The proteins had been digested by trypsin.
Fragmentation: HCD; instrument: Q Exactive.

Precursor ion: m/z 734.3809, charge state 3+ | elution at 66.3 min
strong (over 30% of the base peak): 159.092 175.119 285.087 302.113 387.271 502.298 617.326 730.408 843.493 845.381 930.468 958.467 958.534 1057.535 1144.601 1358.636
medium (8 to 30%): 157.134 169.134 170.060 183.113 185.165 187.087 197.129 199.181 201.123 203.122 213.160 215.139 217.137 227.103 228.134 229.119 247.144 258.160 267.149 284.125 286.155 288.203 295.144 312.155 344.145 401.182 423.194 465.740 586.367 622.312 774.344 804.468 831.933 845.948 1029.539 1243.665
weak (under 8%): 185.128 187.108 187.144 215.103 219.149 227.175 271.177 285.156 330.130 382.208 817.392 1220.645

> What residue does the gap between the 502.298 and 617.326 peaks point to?
Spacing 115.028 -> aspartate (D), residue mass 115.027.

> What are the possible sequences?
{"MVEREEAIVWDILDDVIR": 0.99}

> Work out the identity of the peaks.
157.134 → internal AI-28
159.092 → immonium W
175.119 → y1
185.128 → internal AI
185.165 → internal IV-28
187.108 → internal DV-28
199.181 → internal IL-28
201.123 → internal VE-28
203.122 → a2
213.160 → internal IV
215.103 → internal DV
227.175 → internal IL
229.119 → internal VE
258.160 → internal VW-28
271.177 → y2-17
286.155 → internal VW
288.203 → y2
302.113 → internal WD
330.130 → internal EEA
344.145 → internal LDD
387.271 → y3
401.182 → internal VWD
423.194 → b7^2+
502.298 → y4
617.326 → y5
622.312 → b10^2+
730.408 → y6
774.344 → b6
817.392 → a7
843.493 → y7
845.381 → b7
930.468 → a8
958.467 → b8
1029.539 → a9
1057.535 → b9
1144.601 → y9
1243.665 → y10
1358.636 → b11

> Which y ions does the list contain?
y1, y2, y3, y4, y5, y6, y7, y9 and y10.

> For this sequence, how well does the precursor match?
+0.5 ppm, based on a calculated m/z of 734.3805.

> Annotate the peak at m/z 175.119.
The peak at m/z 175.119 is the ion y1, which here means the last residue (R), charge 1+.

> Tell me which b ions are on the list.
b6, b7, b8, b9, b10 and b11.